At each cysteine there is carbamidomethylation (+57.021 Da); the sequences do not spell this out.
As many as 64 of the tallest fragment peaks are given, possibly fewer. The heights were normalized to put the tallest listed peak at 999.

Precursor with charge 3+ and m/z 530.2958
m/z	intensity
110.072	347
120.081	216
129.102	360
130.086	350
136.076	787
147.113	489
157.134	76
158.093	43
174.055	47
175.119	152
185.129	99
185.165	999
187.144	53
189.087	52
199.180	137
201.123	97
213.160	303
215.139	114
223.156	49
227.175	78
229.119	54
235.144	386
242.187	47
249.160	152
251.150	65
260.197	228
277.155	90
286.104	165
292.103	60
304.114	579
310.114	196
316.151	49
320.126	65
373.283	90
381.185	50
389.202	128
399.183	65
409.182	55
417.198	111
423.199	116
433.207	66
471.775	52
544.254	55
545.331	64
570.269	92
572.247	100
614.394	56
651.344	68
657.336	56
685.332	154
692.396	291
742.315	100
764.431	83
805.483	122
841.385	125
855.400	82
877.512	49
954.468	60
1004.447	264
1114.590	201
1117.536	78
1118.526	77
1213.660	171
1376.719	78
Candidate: VLYVGDHIFGDILK
Match confidence: 99%
Close rivals: none
Modifications: none | Mass error: -0.3 ppm | Share of listed intensity explained: 64% | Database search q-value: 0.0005 | Order not fixed by the main ion series: V1-L2, G5-D6, G10-D11
Peak annotations:
immonium H 110.072
immonium F 120.081
y1-H2O 129.102
y1-NH3 130.086
immonium Y 136.076
y1 147.113
a2 185.165
y3^2 187.144
internal IL-CO 199.180
internal DI-CO 201.123
b2 213.160
internal HI-CO 223.156
internal IL 227.175
internal DI 229.119
y2-H2O 242.187
internal LY-CO 249.160
internal HI 251.150
y2 260.197
internal LY 277.155
internal GDH 310.114
internal FGD 320.126
y3 373.283
internal VGDH 409.182
internal GDHI 423.199
internal IFGD 433.207
y8^2 471.775
y5 545.331
y6 692.396
y7 805.483
y10 1114.590
y11 1213.660
y12 1376.719

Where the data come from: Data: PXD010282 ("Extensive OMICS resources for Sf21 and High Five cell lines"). Species in the dataset: Spodoptera frugiperda and Trichoplusia ni. Experimental condition: strain: Sf21; material: cells; extract: tryptic peptides, high pH reversed-phase prefractionated; method: MaxQuant Andromeda peak list, HCD FTMS. Enzymatic digestion was performed using trypsin. Note that fragments of known charge are reported as if singly charged.